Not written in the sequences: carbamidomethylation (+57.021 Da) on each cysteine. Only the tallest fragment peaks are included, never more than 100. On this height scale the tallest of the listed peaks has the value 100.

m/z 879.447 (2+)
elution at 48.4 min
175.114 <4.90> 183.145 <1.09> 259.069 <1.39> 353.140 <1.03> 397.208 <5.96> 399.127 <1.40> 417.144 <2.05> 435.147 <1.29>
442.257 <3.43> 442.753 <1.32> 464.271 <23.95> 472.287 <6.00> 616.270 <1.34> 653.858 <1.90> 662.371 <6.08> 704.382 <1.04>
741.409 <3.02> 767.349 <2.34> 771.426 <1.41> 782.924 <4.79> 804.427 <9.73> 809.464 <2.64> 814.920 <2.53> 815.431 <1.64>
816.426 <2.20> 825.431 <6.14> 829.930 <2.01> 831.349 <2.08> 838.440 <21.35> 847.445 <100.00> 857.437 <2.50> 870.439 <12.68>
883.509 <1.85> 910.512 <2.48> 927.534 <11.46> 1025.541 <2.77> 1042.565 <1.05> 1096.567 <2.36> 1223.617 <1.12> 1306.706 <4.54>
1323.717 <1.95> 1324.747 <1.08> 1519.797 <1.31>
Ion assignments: 472.287: y(4)+, 927.534: y(8)+, 464.271: y(8)++, 1042.565: y(9)+, 1323.717: y(12)+, 662.371: y(12)++, 741.409: y(14)++, 814.920: y(15)++, 435.147: b(4)+, 831.349: b(8)+, 809.464: y(7)-NH3+, 910.512: y(8)-NH3+, 1025.541: y(9)-NH3+, 1096.567: y(10)-NH3+, 1306.706: y(12)-NH3+, 653.858: y(12)-NH3++, 704.382: y(13)-NH3++, 782.924: y(15)-CH4SO++, 417.144: b(4)-H2O+, 767.349: b(8)-CH4SO+, 847.445: prec-CH4SO++, 870.439: prec-H2O++, 397.208: int PLAD
Call: EM(ox)GTPLADTPTRPVTR, good
Modifications: oxidation on M2; Cleavages seen: 6 of 15; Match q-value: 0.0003; From protein: Dihydropyrimidinase-related protein 5 (Dpysl5, Q9EQF6)

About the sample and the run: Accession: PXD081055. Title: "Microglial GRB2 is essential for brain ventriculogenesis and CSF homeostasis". Derived from Mus musculus. Conditions of this sample: material: whole brain; genotype: microglia-specific Grb2 knockout (Cx3cr1-Cre Grb2 fl/fl); health: hydrocephalus. enzyme=trypsin. Instrument: Q Exactive Plus; fragmentation: HCD.